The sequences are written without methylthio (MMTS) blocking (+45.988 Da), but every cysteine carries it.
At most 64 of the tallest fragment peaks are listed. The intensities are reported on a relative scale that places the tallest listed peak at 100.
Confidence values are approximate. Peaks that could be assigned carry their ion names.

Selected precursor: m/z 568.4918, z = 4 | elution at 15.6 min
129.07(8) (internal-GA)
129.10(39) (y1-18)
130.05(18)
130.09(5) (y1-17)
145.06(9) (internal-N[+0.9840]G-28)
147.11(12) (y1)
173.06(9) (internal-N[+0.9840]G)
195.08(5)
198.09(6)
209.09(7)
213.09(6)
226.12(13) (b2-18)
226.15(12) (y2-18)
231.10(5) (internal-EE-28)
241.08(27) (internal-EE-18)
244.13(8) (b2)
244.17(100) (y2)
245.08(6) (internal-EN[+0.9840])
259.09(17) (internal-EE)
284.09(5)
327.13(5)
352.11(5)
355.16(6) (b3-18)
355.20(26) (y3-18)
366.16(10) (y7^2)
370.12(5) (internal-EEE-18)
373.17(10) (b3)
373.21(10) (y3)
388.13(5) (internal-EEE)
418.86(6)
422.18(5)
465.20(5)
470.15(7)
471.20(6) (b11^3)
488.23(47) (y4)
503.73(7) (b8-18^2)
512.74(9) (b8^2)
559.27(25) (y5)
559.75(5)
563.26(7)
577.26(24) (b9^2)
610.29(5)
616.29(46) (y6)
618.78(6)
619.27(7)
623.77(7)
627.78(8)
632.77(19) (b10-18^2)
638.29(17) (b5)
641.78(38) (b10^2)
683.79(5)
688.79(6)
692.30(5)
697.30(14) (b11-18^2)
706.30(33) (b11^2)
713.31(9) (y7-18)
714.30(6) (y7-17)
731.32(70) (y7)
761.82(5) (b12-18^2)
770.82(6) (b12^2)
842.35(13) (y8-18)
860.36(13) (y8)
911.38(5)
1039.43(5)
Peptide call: DKEQHKEEEEEEN[+0.9840]GADEPK - 99%
Calculated mass: 2269.9459 Da
Precursor error: -3.4 ppm
Cleavages seen: 14 of 18
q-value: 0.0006
Neutral mass: 2269.938 Da
Stretches of unproven order: D1-K2, Q4-H5, K6-E8

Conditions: Organism: Marchantia polymorpha. Digestion of the proteins employed trypsin. Acquired on Orbitrap Exploris 480 with HCD.